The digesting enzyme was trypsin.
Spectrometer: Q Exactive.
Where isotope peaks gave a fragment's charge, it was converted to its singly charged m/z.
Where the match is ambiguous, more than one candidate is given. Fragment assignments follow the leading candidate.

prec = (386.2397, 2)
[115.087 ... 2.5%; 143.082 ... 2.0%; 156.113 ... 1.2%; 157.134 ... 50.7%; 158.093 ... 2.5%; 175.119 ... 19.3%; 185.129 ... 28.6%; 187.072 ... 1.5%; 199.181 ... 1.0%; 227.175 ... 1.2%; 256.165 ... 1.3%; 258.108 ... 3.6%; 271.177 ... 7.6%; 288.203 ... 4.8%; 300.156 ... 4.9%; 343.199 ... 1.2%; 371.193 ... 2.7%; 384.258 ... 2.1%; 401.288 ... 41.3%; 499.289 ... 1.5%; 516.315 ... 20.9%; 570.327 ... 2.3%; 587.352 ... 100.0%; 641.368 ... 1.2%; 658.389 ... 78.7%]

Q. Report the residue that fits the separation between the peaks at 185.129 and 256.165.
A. Gap: 71.036 | Match: alanine (A) | Residue mass: 71.037

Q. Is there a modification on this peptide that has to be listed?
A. Nope.

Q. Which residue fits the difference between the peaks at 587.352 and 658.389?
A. The separation is 71.037, consistent with alanine (A) at residue mass 71.037.

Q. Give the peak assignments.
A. 115.087 [int. AA-CO], 143.082 [int. AA], 157.134 [a(2)], 158.093 [y(1)-NH3], 175.119 [y(1)], 185.129 [b(2)], 187.072 [int. AD], 199.181 [int. IL-CO], 227.175 [int. IL], 256.165 [b(3)], 258.108 [int. AAD], 271.177 [y(2)-NH3], 288.203 [y(2)], 300.156 [int. ADI], 343.199 [a(4)], 371.193 [b(4)], 384.258 [y(3)-NH3], 401.288 [y(3)], 499.289 [y(4)-NH3], 516.315 [y(4)], 570.327 [y(5)-NH3], 587.352 [y(5)], 641.368 [y(6)-NH3], 658.389 [y(6)]

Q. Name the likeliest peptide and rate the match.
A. LAADILR - confident

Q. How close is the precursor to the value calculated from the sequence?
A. Theoretical m/z = 386.2398, thus error = -0.2 ppm.

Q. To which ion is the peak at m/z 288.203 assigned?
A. What appears at m/z 288.203 is y(2), namely the last 2 residues (LR), charge 1+.